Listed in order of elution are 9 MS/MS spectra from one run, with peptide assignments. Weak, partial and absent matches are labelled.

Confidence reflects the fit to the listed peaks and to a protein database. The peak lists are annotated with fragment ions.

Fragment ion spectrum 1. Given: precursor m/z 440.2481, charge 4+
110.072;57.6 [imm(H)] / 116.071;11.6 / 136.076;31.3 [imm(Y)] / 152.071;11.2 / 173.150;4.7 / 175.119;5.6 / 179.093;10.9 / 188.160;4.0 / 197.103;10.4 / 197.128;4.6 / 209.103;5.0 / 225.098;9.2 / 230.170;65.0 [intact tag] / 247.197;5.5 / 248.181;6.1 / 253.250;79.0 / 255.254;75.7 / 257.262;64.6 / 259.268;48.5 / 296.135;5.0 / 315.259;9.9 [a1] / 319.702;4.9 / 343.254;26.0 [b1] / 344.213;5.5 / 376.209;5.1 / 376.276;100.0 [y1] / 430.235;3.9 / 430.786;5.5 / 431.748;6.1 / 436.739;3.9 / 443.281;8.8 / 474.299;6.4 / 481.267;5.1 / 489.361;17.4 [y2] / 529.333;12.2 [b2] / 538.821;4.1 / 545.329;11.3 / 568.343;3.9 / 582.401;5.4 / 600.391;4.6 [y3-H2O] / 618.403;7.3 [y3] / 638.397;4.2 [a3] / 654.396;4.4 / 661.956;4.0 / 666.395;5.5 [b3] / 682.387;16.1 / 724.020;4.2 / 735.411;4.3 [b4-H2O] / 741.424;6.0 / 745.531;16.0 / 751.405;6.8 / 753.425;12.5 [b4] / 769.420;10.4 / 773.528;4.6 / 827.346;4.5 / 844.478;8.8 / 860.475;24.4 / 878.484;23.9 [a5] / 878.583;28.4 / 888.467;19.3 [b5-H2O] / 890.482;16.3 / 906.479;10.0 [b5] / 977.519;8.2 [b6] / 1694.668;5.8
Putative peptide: [+229.1629]-LWHSH[+15.9949]AYEIK[+229.1629] [35%] / [+229.1629]-LWH[+15.9949]SHAYEIK[+229.1629] [30%] / [+229.1629]-LW[+15.9949]HSHAYEIK[+229.1629] [10%]

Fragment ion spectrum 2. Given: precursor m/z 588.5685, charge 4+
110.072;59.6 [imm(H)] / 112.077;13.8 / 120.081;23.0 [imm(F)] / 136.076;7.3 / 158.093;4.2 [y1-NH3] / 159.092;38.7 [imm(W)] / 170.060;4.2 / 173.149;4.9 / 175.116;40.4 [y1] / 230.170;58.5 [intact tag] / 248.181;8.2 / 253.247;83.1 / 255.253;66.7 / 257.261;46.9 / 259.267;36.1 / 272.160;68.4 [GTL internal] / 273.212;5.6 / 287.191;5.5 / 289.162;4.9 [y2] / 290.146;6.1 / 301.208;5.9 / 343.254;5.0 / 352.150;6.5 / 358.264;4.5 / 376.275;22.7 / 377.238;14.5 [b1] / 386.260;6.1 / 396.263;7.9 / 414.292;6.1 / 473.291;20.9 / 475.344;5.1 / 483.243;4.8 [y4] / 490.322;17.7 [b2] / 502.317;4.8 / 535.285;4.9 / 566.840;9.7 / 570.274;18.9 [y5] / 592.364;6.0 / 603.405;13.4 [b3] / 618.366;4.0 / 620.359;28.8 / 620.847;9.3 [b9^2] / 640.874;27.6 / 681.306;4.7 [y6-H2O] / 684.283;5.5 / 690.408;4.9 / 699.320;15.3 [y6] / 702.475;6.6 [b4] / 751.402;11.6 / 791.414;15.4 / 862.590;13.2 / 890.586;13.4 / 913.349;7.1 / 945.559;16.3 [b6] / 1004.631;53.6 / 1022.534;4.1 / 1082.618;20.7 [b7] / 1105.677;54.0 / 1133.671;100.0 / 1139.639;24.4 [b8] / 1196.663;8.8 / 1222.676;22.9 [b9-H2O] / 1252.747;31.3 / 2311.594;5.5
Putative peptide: [+229.1629]-FIIVN[+0.9840]QHGTLLWESGHNR [70%] / [+229.1629]-FIIVNQ[+0.9840]HGTLLWESGHNR [25%]

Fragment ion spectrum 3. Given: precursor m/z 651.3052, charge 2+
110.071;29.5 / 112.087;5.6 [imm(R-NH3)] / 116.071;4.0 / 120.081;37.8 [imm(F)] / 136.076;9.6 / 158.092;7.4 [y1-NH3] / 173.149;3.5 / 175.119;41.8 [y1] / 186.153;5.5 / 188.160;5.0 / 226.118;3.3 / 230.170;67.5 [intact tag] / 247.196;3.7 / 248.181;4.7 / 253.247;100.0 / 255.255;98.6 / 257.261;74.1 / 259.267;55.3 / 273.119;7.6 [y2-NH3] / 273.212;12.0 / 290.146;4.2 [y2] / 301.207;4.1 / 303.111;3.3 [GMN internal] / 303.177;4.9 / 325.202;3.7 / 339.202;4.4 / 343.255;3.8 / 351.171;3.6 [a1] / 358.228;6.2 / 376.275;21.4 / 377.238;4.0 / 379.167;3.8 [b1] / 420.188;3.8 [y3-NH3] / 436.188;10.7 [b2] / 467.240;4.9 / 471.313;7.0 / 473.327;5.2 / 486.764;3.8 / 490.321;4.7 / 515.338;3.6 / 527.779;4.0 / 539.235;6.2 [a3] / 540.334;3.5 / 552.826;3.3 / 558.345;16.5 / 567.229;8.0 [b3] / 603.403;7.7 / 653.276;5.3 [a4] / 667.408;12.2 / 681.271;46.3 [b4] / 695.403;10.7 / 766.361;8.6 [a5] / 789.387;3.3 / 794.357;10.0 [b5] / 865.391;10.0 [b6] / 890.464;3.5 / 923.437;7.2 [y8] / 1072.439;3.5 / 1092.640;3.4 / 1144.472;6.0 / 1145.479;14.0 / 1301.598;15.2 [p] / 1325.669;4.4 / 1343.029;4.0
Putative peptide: [+229.1629]-C[+45.9877]GMNLAFDR [90%]

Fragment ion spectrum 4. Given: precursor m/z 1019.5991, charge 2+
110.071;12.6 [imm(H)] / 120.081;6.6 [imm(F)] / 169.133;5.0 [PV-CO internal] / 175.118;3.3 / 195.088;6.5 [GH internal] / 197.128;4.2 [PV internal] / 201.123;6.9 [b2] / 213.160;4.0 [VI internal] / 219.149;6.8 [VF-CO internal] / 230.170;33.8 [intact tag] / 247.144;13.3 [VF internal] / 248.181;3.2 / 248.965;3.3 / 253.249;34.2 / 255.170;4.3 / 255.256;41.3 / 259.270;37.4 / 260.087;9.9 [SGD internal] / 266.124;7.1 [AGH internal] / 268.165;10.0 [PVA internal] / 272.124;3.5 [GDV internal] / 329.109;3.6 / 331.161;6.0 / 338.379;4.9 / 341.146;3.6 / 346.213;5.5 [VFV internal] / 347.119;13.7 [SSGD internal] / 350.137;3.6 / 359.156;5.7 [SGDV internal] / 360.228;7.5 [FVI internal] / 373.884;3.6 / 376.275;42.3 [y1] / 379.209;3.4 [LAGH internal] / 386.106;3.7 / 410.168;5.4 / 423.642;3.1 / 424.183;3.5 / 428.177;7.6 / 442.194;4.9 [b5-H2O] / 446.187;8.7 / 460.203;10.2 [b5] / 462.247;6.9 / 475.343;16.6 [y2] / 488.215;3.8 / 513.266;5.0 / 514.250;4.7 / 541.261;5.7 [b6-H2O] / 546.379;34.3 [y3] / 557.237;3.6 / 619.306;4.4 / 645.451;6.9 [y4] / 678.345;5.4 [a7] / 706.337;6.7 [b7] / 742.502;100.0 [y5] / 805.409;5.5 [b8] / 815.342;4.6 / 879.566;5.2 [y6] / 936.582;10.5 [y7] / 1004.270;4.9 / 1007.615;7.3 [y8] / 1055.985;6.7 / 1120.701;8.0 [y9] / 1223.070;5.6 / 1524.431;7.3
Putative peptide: LSSGDVFVILAGHPVAVK[+229.1629] [99%]
Modified residues: a TMT 6/10/11-plex tag on K18

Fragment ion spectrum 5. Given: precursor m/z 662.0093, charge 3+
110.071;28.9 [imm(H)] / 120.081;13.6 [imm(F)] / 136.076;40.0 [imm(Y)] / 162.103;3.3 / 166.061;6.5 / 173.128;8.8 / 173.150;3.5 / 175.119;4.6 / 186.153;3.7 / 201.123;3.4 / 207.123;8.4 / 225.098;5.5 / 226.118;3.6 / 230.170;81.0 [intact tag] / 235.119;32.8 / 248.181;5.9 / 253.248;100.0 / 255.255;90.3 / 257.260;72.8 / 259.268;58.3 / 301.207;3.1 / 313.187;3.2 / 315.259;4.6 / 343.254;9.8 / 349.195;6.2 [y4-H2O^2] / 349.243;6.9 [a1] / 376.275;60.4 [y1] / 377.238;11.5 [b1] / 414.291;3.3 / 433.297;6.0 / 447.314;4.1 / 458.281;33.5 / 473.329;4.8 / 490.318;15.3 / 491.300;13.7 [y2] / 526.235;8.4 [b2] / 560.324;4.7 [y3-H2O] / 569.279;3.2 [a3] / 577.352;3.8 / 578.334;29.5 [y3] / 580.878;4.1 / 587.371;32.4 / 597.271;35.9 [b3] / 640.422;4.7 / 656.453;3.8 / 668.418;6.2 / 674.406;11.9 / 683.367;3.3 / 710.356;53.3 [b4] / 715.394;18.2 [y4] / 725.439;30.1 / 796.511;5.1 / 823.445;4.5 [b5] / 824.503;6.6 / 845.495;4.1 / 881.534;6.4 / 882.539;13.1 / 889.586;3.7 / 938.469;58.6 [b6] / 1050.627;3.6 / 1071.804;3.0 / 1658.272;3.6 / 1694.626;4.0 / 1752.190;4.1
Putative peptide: [+229.1629]-FC[+45.9877]ALIDYAPHSN[+0.9840]K[+229.1629] [90%]

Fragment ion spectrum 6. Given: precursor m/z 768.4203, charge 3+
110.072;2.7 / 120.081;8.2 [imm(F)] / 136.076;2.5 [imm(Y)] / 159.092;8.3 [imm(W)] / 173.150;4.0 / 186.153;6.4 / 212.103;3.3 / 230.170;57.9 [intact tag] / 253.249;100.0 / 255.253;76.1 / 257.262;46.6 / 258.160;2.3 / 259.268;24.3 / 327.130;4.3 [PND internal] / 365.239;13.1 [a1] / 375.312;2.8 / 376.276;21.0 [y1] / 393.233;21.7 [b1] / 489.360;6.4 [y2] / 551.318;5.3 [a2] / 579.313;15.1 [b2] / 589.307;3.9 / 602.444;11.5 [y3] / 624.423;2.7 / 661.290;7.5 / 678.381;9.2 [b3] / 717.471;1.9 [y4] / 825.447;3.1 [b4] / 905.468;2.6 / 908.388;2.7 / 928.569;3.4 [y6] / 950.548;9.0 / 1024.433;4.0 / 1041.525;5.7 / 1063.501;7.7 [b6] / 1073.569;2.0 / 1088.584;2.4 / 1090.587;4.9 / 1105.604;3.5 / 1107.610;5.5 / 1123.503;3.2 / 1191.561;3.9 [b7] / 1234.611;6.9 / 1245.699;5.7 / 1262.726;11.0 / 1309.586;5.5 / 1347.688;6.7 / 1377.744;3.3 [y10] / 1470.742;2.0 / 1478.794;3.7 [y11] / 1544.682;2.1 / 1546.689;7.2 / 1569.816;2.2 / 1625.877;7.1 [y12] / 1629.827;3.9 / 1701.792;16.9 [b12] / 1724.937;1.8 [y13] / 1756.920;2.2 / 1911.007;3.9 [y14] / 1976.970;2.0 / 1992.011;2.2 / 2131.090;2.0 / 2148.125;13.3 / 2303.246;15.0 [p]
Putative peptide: [+229.1629]-YWVFTDQALPNDLIK[+229.1629] and a sodium ion in place of a proton (+21.982 Da), position not fixed by the fragments [90%]

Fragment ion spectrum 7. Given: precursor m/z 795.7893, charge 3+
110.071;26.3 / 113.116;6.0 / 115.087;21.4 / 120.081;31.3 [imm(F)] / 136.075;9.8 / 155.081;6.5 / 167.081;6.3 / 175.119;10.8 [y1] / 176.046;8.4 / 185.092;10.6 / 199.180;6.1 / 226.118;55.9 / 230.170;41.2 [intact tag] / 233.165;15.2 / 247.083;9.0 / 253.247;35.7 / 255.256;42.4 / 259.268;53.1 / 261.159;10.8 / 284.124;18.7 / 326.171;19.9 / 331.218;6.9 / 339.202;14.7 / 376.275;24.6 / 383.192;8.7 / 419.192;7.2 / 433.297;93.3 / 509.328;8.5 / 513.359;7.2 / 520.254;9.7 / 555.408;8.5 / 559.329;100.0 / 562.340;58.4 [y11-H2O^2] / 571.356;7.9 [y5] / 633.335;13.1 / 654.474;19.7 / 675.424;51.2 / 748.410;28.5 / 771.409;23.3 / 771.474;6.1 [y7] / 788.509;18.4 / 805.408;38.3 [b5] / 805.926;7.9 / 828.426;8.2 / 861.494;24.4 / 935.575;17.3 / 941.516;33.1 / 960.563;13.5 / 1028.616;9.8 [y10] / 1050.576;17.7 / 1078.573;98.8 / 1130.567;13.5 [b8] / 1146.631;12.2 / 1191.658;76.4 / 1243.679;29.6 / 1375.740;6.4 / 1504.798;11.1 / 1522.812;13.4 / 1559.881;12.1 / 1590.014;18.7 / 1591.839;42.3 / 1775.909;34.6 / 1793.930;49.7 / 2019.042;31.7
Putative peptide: [+229.1629]-GFNEQPLDILGSLSLSPIVR at M+1 [55%] / [+229.1629]-ILVDEGSSVDIIPAM[+15.9949]LRRR [5%]

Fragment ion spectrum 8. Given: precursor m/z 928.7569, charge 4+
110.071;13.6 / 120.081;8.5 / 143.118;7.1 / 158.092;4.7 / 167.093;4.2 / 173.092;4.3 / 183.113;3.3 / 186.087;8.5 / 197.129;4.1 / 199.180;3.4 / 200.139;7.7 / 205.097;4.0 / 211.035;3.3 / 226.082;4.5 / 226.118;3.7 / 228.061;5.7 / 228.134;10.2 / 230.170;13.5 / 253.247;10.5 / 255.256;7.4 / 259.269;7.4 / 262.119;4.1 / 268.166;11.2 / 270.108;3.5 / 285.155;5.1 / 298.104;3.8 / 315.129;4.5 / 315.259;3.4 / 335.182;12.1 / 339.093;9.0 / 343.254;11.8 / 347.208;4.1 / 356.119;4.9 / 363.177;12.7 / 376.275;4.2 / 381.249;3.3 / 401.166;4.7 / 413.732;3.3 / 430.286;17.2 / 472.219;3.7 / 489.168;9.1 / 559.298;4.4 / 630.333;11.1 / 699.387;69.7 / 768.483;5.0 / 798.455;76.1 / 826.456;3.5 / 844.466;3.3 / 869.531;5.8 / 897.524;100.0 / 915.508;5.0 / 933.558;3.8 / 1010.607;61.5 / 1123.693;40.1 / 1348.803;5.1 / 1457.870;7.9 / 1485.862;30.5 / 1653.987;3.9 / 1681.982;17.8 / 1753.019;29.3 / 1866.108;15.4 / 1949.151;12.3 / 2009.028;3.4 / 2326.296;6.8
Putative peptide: unknown

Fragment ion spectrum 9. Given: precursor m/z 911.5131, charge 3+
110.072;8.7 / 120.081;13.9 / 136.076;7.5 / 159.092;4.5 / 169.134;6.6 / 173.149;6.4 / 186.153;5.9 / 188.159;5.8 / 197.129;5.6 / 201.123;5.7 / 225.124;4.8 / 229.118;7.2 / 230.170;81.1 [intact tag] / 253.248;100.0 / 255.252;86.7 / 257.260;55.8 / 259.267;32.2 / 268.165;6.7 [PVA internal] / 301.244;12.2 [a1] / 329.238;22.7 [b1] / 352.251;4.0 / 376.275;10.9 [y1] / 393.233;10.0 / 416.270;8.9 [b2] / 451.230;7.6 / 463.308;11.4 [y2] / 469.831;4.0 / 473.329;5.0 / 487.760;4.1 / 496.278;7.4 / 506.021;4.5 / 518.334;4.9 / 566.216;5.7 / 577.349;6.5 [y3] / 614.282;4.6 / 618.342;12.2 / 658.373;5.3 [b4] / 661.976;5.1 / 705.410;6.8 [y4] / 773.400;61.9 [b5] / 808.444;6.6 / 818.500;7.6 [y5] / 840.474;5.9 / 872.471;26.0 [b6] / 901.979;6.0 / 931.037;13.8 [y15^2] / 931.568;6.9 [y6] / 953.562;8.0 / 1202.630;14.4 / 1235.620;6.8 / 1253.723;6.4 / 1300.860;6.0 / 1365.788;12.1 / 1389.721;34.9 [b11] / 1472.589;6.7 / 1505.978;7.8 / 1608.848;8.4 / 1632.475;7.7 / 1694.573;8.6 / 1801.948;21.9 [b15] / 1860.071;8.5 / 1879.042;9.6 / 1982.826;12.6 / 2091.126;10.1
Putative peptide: [+229.1629]-VSQNDVPVALDILADILQNSK[+229.1629] with a sodium ion in place of a proton (+21.982 Da) (unlocalised) [90%]

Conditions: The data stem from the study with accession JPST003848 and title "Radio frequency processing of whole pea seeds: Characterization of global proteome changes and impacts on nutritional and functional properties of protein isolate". In terms of species, the sample is from Lathyrus oleraceus subsp. oleraceus. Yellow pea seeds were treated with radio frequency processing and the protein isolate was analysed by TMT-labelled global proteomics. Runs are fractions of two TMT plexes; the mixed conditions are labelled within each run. Recorded for this sample: material: seed protein isolate. Protein digestion was performed with trypsin. Acquired on Q Exactive.